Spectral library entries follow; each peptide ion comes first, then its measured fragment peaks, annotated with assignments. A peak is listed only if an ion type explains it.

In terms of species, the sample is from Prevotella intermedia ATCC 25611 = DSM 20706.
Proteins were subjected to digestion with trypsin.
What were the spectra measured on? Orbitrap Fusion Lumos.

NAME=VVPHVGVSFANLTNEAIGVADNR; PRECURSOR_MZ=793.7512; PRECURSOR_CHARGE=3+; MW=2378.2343
171.15[13.1] = a2|199.14[7.4] = b2|235.12[16.0] = internal PH|244.09[7.4] = internal NE|289.16[44.8] = y2
315.13[8.7] = internal NEA|475.23[21.1] = y4|490.28[7.7] = internal PHVGV|532.32[9.9] = b5|574.30[12.7] = y5
631.32[100.0] = y6|744.40[46.6] = y7|782.91[6.9] = b15 2+|815.44[38.7] = y8|944.48[13.3] = y9
993.55[9.5] = b10|1058.52[35.6] = y10|1107.59[23.2] = b11|1159.57[25.1] = y11|1220.68[11.4] = b12
1321.73[6.9] = b13
Match confidence: 99%

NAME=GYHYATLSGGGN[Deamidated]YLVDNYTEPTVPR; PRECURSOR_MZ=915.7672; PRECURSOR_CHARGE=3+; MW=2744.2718
110.07[5.7] = imm H|136.08[34.8] = imm Y|175.12[6.9] = y1|230.08[7.3] = internal DN|255.15[12.4] = y2-NH3
272.17[54.4] = y2|301.13[5.6] = internal YH|340.14[7.5] = b3-H2O|358.15[24.4] = b3|371.24[5.9] = y3
472.29[6.0] = y4|521.21[12.8] = b4|569.34[100.0] = y5|592.25[16.7] = b5|675.29[8.7] = b6-H2O
693.30[16.3] = b6|698.38[21.7] = y6|788.37[18.6] = b7-H2O|799.43[67.8] = y7|806.38[17.6] = b7
875.41[7.0] = b8-H2O|893.42[12.2] = b8|950.44[4.9] = b9|962.49[23.5] = y8|1007.46[8.0] = b10
1064.48[12.5] = b11|1076.54[33.4] = y9|1174.54[14.2] = y10-NH3|1179.51[17.4] = b12|1191.56[70.6] = y10
1273.61[8.6] = y11-NH3|1290.63[40.0] = y11|1314.57[6.2] = a13|1342.57[21.7] = b13|1386.69[4.6] = y12-NH3
1403.72[16.8] = y12|1455.66[9.3] = b14
Match confidence: 95%

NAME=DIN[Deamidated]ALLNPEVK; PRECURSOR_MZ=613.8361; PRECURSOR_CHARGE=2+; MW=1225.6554
86.10[6.3] = imm L/I|147.11[2.6] = y1|159.08[8.3] = internal N[Deamidated]A-CO|187.07[5.0] = internal N[Deamidated]A|201.12[100.0] = a2
212.10[2.5] = internal NP|227.10[3.1] = internal PE|229.12[11.9] = b2|246.18[6.0] = y2|300.16[7.7] = internal IN[Deamidated]A
326.17[4.0] = internal PEV|341.15[2.5] = internal NPE|341.22[1.9] = internal LLN|397.17[2.9] = b4-H2O|413.24[2.1] = internal IN[Deamidated]AL
415.18[6.2] = b4|440.21[2.7] = internal NPEV|472.28[34.9] = y4|510.26[3.4] = b5-H2O|528.27[2.6] = b5
568.31[1.7] = y5-H2O|569.29[2.9] = y5-NH3|586.32[19.5] = y5|699.40[24.4] = y6|812.49[26.8] = y7
852.45[2.3] = b8|883.52[5.4] = y8|980.54[1.6] = y9-H2O|981.53[2.5] = y9-NH3|998.55[53.2] = y9
Match confidence: 99%